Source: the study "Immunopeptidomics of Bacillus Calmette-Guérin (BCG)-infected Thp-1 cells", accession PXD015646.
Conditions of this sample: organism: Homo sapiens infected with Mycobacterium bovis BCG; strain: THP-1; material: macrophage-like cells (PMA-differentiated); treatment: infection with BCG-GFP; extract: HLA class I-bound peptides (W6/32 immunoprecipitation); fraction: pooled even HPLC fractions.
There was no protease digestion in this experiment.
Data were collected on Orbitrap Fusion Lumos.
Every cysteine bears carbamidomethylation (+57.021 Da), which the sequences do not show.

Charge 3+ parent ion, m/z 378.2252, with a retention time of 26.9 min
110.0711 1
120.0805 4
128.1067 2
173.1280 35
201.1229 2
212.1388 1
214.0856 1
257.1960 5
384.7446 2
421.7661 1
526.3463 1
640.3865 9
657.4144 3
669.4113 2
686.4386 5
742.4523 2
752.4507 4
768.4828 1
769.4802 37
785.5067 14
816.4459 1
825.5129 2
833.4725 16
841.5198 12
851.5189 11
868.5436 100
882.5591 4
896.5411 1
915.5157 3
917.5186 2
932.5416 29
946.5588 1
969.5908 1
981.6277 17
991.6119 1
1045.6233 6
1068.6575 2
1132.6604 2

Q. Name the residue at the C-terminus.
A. Valine (V)

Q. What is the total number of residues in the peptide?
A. Length: 9 residues.

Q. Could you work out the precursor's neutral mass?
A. 1131.654 Da, calculated as (m/z − 1.00728) × 3.

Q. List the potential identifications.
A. {"SIM(ox)KNLRRV": "99%"}

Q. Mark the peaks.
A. 173.1280 a2, 201.1229 b2, 384.7446 y6-NH3^2, 526.3463 y4-NH3, 640.3865 y5-NH3, 657.4144 y5, 768.4828 y6-NH3, 785.5067 y6, 868.5436 y7-CH4SO, 915.5157 y7-NH3, 932.5416 y7, 981.6277 y8-CH4SO, 1045.6233 y8, 1132.6604 prec

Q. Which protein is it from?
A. L-lactate dehydrogenase A chain (LDHA, P00338, Homo sapiens), residues 262 to 270.

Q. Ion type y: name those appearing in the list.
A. y5, y6, y7 and y8.

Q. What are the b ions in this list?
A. b2.

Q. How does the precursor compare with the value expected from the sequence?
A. Calculation gives m/z 378.2255, hence an error of -0.8 ppm.